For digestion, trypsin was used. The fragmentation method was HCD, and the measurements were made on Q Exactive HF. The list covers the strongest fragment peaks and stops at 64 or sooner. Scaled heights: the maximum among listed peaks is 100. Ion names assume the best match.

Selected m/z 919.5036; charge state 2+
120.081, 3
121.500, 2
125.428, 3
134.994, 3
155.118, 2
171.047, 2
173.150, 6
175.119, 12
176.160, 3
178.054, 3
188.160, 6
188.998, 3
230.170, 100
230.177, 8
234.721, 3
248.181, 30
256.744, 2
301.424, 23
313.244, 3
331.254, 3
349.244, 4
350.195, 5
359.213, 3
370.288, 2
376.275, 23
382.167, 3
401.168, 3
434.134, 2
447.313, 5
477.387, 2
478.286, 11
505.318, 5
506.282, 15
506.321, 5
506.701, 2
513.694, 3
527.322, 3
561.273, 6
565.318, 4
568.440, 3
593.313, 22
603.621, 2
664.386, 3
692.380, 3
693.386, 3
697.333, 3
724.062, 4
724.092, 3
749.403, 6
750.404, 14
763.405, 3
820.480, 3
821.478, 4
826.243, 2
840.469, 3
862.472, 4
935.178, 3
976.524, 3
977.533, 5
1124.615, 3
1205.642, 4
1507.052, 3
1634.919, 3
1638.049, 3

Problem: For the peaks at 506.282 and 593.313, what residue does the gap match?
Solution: Subtraction gives 87.031, which matches the residue mass of serine (S) (87.032).

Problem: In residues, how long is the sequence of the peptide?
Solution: 12 amino acid residues.

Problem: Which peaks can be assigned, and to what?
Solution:
- immonium F, 120.081
- intact tag, 230.170
- a1, 349.244
- y1, 376.275
- a2, 478.286
- y2, 505.318
- b2, 506.282
- a3, 565.318
- b3, 593.313
- a4, 664.386
- b4, 692.380
- b5, 749.403
- y4, 763.405
- y5, 862.472
- b7, 976.524

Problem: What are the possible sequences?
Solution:
  [TMT6plex]-FQ[Deamidated]SVGVQVEEEK[TMT6plex]	98%

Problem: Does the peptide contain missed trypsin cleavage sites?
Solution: None were missed.